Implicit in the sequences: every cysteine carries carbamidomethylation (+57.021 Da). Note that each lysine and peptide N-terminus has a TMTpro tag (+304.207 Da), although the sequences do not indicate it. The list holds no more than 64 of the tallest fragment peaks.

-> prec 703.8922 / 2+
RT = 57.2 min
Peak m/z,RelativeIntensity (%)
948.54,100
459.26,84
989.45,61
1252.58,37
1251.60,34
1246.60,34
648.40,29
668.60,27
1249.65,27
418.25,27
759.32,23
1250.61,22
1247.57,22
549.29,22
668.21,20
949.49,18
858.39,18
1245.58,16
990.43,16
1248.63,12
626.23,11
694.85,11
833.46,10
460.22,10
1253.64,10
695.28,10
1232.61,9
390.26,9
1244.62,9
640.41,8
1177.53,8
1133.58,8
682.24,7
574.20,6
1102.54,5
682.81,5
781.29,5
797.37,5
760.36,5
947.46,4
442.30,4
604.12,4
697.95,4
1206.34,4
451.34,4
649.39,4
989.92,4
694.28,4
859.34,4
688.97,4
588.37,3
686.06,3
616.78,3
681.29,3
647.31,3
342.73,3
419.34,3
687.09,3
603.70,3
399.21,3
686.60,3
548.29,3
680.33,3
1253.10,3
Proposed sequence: IMVGQDGQVR
Confidence: very high
Modifications: only the fixed ones | Calculated monoisotopic mass: 1405.7672 Da | Matched intensity: 52% | Bonds covered: 7 of 9 | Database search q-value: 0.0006 | Observed mass: 1405.770 Da | Peptide ends: one end was not made by the enzyme | Residues the ladder does not order: G4-Q5, G7-Q8
Peak annotations: 390.26 (a_1), 418.25 (b_1), 419.34 (b_1 13C), 442.30 (y_4-17), 459.26 (y_4), 460.22 (y_4 13C), 549.29 (b_2), 574.20 (y_5), 648.40 (b_3), 649.39 (b_3 13C), 694.85 (precursor-18^2+), 759.32 (y_7), 760.36 (y_7 13C), 833.46 (b_5), 858.39 (y_8), 859.34 (y_8 13C), 948.54 (b_6), 949.49 (b_6 13C), 989.45 (y_9), 1133.58 (b_8), 1232.61 (b_9)

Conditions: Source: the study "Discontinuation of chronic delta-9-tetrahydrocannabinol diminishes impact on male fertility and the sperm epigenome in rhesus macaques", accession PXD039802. The origin of the sample is Macaca mulatta. Proteins were cut into peptides with trypsin. MS/MS acquired on Orbitrap Fusion. Fragments were measured at unit resolution, so match them within 0.5 m/z.